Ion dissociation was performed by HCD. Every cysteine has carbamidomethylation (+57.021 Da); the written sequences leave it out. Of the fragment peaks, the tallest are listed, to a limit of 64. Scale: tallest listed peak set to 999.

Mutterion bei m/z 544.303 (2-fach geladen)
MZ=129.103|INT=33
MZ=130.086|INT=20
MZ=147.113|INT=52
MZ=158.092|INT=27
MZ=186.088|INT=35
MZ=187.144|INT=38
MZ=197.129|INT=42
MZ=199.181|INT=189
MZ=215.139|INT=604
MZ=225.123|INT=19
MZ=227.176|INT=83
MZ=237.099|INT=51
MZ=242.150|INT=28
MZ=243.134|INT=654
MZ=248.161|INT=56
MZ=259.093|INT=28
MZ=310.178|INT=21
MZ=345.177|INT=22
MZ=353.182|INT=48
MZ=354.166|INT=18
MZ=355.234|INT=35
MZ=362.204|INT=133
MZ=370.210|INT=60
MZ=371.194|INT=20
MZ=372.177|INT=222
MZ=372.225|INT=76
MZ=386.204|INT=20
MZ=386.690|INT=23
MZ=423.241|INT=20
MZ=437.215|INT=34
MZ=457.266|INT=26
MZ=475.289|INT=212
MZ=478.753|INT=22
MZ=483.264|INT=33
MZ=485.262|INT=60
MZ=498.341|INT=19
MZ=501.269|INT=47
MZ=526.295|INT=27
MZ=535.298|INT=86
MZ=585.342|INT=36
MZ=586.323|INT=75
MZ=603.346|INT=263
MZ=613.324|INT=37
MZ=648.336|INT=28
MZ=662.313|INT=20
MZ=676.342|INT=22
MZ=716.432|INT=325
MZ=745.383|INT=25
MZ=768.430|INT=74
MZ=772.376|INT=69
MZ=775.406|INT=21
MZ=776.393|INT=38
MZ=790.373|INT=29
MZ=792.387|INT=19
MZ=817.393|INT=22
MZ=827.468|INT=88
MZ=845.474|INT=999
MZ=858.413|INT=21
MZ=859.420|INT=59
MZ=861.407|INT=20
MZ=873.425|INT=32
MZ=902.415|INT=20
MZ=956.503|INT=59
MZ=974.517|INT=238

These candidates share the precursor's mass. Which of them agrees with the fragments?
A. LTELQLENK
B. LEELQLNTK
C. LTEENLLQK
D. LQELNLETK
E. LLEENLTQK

Pick B, LEELQLNTK.

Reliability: 99%
Peaks accounted for: 845.474 = y7+, 243.134 = b2+, 215.139 = a2+, 716.432 = y6+, 603.346 = y5+, 974.517 = y8+, 372.177 = b3+, 475.289 = y4+, 362.204 = y3+, 827.468 = y7-H2O+, 535.298 = precursor-H2O++, 586.323 = y5-NH3+, 485.262 = b4+, 956.503 = y8-H2O+, 248.161 = y2+, 147.113 = y1+, 353.182 = int(ELQ-H2O), 613.324 = b5+, 585.342 = y5-H2O+, 355.234 = int(LQL), 129.103 = y1-H2O+, 259.093 = int(EE), 242.150 = int(LQ), 457.266 = a4+, 478.753 = y8-H2O++, 345.177 = y3-NH3+, 423.241 = y7++, 130.086 = y1-NH3+, 371.194 = int(ELQ), 225.123 = b2-H2O+, 354.166 = b3-H2O+